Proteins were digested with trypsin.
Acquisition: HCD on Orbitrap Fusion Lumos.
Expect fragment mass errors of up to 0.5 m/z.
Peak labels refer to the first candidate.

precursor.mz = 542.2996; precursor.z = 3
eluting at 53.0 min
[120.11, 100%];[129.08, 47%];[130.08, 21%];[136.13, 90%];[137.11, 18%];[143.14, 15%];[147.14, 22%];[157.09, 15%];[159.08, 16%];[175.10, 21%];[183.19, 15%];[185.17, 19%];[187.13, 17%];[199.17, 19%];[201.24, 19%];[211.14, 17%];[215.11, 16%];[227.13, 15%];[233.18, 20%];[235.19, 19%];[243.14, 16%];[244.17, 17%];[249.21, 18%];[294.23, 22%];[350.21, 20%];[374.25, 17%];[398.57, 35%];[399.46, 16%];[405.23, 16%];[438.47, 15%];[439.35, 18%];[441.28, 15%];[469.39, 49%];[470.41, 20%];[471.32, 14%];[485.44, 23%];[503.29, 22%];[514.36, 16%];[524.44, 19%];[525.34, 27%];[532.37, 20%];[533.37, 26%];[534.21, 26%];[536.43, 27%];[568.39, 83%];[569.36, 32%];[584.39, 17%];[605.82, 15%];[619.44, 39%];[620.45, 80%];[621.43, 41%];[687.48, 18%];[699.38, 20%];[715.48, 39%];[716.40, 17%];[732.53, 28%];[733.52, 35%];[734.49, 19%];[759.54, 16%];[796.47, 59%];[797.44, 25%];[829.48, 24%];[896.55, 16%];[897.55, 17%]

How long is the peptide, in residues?
The peptide has 13 residues.

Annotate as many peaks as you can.
147.14 (y1 +K); 294.23 (y2 +F); 699.38 (y5 +YIE); 796.47 (y6 +P); 398.57 (y6^2+); 143.14 (b2^2+ +RQ); 469.39 (b4 +IA); 235.19 (b4^2+); 568.39 (b5 +V); 715.48 (b6 +F); 829.48 (b7 +N); 405.23 (y3-H2O); 441.28 (a4); 129.08 (a1 or y1-H2O); 120.11 (imm F); 136.13 (imm Y); 470.41 (b4 isotope); 569.36 (b5 isotope); 716.40 (b6 isotope); 797.44 (y6 isotope)

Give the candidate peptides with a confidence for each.
RQIAVFNPYIEFK
Assignment confidence: 0.99
Lower-ranked matches: none in contention

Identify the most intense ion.
m/z 120.11 is labelled imm F, which refers to the immonium ion of phenylalanine.